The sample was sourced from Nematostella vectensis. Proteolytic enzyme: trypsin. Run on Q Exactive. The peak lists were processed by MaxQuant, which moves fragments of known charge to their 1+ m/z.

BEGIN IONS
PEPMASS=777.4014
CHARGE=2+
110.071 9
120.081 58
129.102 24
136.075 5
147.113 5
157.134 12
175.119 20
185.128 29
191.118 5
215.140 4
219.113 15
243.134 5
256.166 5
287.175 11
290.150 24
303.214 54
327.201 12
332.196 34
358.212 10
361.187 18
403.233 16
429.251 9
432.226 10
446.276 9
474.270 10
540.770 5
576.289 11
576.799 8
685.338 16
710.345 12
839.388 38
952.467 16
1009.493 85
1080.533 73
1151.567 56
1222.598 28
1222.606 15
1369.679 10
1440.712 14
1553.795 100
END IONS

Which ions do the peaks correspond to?
175.119: y1
303.214: y2
710.345: y5
839.388: y6
952.467: y7
1009.493: y8
1080.533: y9
540.770: y9 2+
1151.567: y10
576.289: y10 2+
1222.606: y11
1369.679: y12
685.338: y12 2+
1440.712: y13
185.128: b2
332.196: b3
403.233: b4
474.270: b5
157.134: a2
446.276: a5
1553.795: prec
191.118: internal AF-CO
215.140: internal IE-CO
219.113: internal AF
243.134: internal IE
290.150: internal AFA
361.187: internal AFAA
120.081: immonium F
136.075: immonium Y

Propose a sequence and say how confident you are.
LAFAAAGIEYEDKR
Match probability: 0.99